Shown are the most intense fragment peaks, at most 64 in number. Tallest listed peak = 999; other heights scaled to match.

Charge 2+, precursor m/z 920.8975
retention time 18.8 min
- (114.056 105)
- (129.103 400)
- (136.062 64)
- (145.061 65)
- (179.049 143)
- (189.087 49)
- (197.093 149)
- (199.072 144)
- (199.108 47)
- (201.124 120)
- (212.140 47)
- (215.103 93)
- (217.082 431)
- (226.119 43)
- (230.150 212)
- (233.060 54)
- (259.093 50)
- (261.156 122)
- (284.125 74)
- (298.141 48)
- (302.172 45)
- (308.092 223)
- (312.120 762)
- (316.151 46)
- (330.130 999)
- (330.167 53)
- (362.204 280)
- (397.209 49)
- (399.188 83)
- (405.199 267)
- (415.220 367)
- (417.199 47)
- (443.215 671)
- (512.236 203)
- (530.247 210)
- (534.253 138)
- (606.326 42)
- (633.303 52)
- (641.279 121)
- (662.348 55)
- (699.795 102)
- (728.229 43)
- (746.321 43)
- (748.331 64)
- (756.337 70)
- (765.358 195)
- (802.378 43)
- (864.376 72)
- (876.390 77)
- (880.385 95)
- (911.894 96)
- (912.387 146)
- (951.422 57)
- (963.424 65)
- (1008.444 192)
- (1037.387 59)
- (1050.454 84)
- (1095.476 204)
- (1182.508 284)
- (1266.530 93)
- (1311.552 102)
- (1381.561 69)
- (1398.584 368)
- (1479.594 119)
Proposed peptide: (ac)-ATDISESSGADCKGDTKN, almost certain, 99%
Modifications: acetylation on the N-terminus
Mass error: +0.6 ppm
Protein: Density-regulated protein (Denr, Q9CQJ6)
Residues: 2-19
Neutral mass: 1839.780 Da
Labelled peaks: b1 (114.056); SG internal (145.061); TD-CO internal (189.087); b2-H2O (197.093); TD-H2O internal (199.072); IS internal (201.124); TK-H2O internal (212.140); b2 (215.103); TD internal (217.082); TK internal (230.150); y2 (261.156); DIS-H2O internal (298.141); b3-H2O (312.120); DIS internal (316.151); b3 (330.130); TDI internal (330.167); y3 (362.204); a4 (415.220); TDIS internal (417.199); b4 (443.215); b5-H2O (512.236); b5 (530.247); y5 (534.253); b6-H2O (641.279); y6 (662.348); y14^2 (699.795); b7 (746.321); y7-NH3 (748.331); y15^2 (756.337); y7 (765.358); y17^2 (864.376); y8 (880.385); prec-H2O^2 (911.894); prec-NH3^2 (912.387); y9 (951.422); y10 (1008.444); y11 (1095.476); y12 (1182.508); y13 (1311.552); y14-NH3 (1381.561); y14 (1398.584); b15 (1479.594)

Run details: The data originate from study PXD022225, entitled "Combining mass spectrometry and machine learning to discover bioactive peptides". Sample origin: Mus musculus. Conditions of this sample: material: liver; strain: C57BL/KS; genotype: Lepr db/+; health: lean control; time: age 15 weeks. No protease was added before measurement. Tandem mass spectra were obtained by HCD.